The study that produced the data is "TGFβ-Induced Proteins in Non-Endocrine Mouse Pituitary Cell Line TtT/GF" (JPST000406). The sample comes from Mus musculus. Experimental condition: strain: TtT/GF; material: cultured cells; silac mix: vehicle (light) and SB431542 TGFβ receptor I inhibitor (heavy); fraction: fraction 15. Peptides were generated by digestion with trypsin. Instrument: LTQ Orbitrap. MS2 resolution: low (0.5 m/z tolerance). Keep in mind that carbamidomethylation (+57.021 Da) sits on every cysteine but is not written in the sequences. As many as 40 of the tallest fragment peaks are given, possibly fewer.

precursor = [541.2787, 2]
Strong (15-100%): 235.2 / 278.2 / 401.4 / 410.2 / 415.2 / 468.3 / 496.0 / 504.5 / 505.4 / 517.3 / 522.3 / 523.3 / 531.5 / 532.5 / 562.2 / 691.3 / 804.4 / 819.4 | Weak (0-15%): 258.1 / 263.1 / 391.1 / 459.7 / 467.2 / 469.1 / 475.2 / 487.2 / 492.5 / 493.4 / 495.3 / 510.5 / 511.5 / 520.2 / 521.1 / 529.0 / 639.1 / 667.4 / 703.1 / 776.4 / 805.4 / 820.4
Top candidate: YVQEFHPR[Label:13C(6)]
Conf.: very strong
Not ruled out: n/a
Calculated monoisotopic mass: 1080.5448 Da
Precursor error: -1.8 ppm
Intensity explained: 37%
Backbone bonds with an ion: 6 of 7
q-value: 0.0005
Protein: Protein SCO2 homolog, mitochondrial (Sco2, Q8VCL2)
Protein positions: 169-176
Taxon: Mus musculus
Stretches of unproven order: P7-R8
Peak annotations: 235.2 (a2), 263.1 (b2), 278.2 (y2), 391.1 (b3), 410.2 (y6^2), 415.2 (y3), 459.7 (y7^2), 520.2 (b4), 562.2 (y4), 667.4 (b5), 691.3 (y5), 776.4 (a6), 804.4 (b6), 805.4 (b6 iso1), 819.4 (y6), 820.4 (y6 iso1)